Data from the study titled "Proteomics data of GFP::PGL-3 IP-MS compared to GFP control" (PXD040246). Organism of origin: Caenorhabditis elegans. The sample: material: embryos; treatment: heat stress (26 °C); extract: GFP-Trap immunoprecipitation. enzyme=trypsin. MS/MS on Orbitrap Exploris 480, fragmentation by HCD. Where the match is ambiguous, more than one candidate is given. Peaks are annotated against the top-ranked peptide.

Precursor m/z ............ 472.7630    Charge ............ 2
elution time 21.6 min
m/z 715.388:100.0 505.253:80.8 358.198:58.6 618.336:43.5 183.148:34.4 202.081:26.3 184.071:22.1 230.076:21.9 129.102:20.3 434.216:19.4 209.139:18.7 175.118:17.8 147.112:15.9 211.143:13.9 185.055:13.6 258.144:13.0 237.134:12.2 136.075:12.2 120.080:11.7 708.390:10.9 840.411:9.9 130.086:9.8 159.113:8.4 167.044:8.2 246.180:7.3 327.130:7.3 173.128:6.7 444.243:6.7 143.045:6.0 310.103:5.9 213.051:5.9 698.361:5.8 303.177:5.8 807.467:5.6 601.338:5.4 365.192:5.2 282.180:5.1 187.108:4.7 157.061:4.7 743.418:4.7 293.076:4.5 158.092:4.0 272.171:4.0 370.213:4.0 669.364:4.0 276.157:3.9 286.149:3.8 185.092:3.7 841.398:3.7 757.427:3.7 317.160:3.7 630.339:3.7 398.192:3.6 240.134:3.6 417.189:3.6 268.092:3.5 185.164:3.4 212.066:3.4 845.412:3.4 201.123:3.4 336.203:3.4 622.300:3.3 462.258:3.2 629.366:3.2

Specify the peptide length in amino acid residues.
8 residues long.

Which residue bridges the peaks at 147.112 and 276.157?
The observed gap, 129.045, agrees with the residue mass of glutamate (E), 129.043.

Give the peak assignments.
imm(F) at 120.080, y1-H2O at 129.102, y1-NH3 at 130.086, y1 at 147.112, a2 at 209.139, b2 at 237.134, y2-H2O at 258.144, y2 at 276.157, b3 at 336.203, y3-NH3 at 358.198, y4-H2O at 444.243, y4 at 462.258, b6 at 669.364, y6 at 708.390, y7 at 807.467

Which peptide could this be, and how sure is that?
HVVFSVEK 99%

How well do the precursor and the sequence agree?
Referenced to the computed m/z of 472.7636, the error is -1.3 ppm.

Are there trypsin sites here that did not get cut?
It has none.